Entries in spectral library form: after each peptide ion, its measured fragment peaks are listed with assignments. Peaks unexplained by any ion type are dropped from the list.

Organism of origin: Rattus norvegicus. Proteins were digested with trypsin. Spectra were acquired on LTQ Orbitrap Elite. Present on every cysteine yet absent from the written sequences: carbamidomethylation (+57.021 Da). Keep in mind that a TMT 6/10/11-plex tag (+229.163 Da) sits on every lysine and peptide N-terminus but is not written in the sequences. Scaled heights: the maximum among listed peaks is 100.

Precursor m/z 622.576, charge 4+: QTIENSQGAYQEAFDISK
101.071	10	imm. Q
102.055	10	imm. E
120.080	41	imm. F
136.075	39	imm. Y
186.087	3	internal-QG
201.123	11	internal-IS
202.082	3	internal-NS
216.097	4	internal-SQ
230.113	3	internal-QE-CO
230.170	14	tag ion
235.107	4	internal-AY
240.097	3	internal-QE-H2O
257.124	3	internal-QGA
258.108	10	internal-QE
263.102	8	internal-FD
292.129	16	internal-YQ
311.134	3	internal-QEA-H2O
329.145	5	internal-QEA
334.140	5	internal-AFD
358.228	8	b1
376.275	27	y1
420.188	3	internal-QGAY
421.171	6	internal-YQE
441.265	3	b2-H2O
459.276	24	b2
463.307	100	y2
544.364	3	a3
554.348	3	b3-H2O
572.360	27	b3
576.391	26	y3
673.408	6	y4-H2O
691.418	30	y4
701.403	29	b4
815.445	18	b5
838.486	13	y5
884.466	4	b6-H2O
902.477	7	b6
909.522	6	y6
1030.536	4	b7
1038.569	3	y7
1087.558	4	b8
1141.572	5	b9-NH3
1158.594	12	b9
1321.658	4	b10
Est. probability: 99%

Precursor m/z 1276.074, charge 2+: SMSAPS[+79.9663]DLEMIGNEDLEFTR
120.081	7	imm. F
175.119	39	y1
230.170	67	tag ion
259.140	9	y2-NH3
276.167	8	y2
289.208	17	a1
317.203	53	b1
420.248	27	a2
423.236	27	y3
448.243	35	b2
517.265	82	b3-H2O
535.276	22	b3
552.282	13	y4
578.321	8	a4
588.302	63	b4-H2O
606.313	19	b4
665.362	82	y5
780.391	17	y6
887.415	53	b7-H3PO4
985.400	7	b7
1080.499	27	y9
1129.543	20	b9-H3PO4
1227.081	100	p-H3PO4^2+
1260.580	15	b10-H3PO4
1324.622	24	y11
1566.748	36	y13
Est. probability: 99%

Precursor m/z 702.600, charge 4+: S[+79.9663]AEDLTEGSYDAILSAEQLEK
101.071	10	imm. Q
102.055	37	imm. E
136.076	54	imm. Y
159.076	10	internal-SA
183.113	7	internal-LS-H2O
187.071	7	internal-EG
201.087	8	internal-AE
201.123	12	internal-LS
223.107	6	internal-SY-CO
230.170	34	tag ion
231.097	11	internal-TE
240.098	10	internal-EQ-H2O
251.102	6	internal-SY
258.108	8	internal-EQ
279.097	17	internal-YD
288.118	11	internal-TEG
300.155	14	internal-DAI
350.134	11	internal-YDA
364.729	7	y4-H2O^2+
366.129	13	internal-SYD
370.228	7	b2-H3PO4
376.276	80	y1
397.167	6	b1
423.151	9	internal-GSYD
437.166	9	internal-EGSY
487.307	11	y2-H2O
499.271	7	b3-H3PO4
505.318	100	y2
597.247	18	b3
614.299	28	b4-H3PO4
618.402	59	y3
712.275	73	b4
727.380	9	b5-H3PO4
729.435	14	y4-NH3
746.462	28	y4
797.366	6	a5
825.359	38	b5
828.431	6	b6-H3PO4
875.504	15	y5
908.396	34	b6-H2O
926.407	9	b6
946.538	13	y6
1033.572	24	y7
1055.450	8	b7
1112.472	6	b8
1146.656	14	y8
1181.495	12	b9-H2O
Est. probability: 99%

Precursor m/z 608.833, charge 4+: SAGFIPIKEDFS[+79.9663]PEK
120.081	31	imm. F
183.149	12	internal-IP-CO
211.144	3	internal-IP
230.170	30	tag ion
301.689	12	y3^2+
317.202	4	b1
336.200	2	y4-H3PO4^2+
376.276	22	y1
388.239	5	b2
409.734	4	y5-H3PO4^2+
417.266	2	a3
487.309	6	y2-H2O
505.319	15	y2
564.334	41	a4
568.402	5	internal-PIK
592.329	100	b4
602.334	5	internal-KED
602.372	23	y3
671.392	5	y4-H3PO4
677.418	7	a5
705.413	25	b5
710.398	17	y8-H3PO4^2+
715.424	2	internal-IKED
758.943	10	b10^2+
766.941	6	y9-H3PO4^2+
812.471	12	internal-PIKED
815.466	47	y10-H3PO4^2+
818.467	9	y5-H3PO4
864.453	3	y10^2+
866.984	4	b12-H3PO4^2+
933.492	2	y6-H3PO4
1062.529	3	y7-H3PO4
Est. probability: 99%

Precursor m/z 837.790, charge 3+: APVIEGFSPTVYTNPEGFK
120.081	31	imm. F
136.076	12	imm. Y
230.170	36	tag ion
376.276	49	y1
497.333	23	b3
523.346	13	y2
580.365	45	y3
610.415	27	b4
739.466	21	b5
796.477	57	b6
806.461	100	y5
920.517	17	y6
943.546	41	b7
1030.577	58	b8
Est. probability: 99%